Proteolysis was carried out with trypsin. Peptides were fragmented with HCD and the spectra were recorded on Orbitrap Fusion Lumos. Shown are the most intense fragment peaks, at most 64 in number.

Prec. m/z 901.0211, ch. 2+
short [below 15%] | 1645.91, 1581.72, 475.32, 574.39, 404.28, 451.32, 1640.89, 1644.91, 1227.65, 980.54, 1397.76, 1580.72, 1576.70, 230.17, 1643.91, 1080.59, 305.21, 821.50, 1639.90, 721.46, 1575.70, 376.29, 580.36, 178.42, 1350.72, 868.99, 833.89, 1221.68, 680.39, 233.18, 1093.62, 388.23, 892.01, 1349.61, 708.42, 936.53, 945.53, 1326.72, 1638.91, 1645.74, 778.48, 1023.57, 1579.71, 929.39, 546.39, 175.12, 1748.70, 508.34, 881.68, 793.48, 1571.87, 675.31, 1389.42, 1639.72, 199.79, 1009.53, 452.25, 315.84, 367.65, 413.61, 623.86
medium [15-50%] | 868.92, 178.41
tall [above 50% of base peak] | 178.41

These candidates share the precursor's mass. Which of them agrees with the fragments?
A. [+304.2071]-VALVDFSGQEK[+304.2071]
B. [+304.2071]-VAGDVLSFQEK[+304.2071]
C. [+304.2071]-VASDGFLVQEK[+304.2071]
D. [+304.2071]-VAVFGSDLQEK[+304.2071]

Answer: D
b and y ion matches: 10 for A, 10 for B, 10 for C and 19 for D.

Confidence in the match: confident
Peaks accounted for: 305.21 (tag ion) | 376.29 (a(1)) | 404.28 (b(1)) | 451.32 (y(1)) | 475.32 (b(2)) | 546.39 (a(3)) | 574.39 (b(3)) | 580.36 (y(2)) | 708.42 (y(3)) | 721.46 (b(4)) | 778.48 (b(5)) | 821.50 (y(4)) | 892.01 (parent-H2O++) | 936.53 (y(5)) | 980.54 (b(7)) | 1023.57 (y(6)) | 1080.59 (y(7)) | 1093.62 (b(8)) | 1221.68 (b(9)) | 1227.65 (y(8)) | 1326.72 (y(9)) | 1350.72 (b(10)) | 1397.76 (y(10))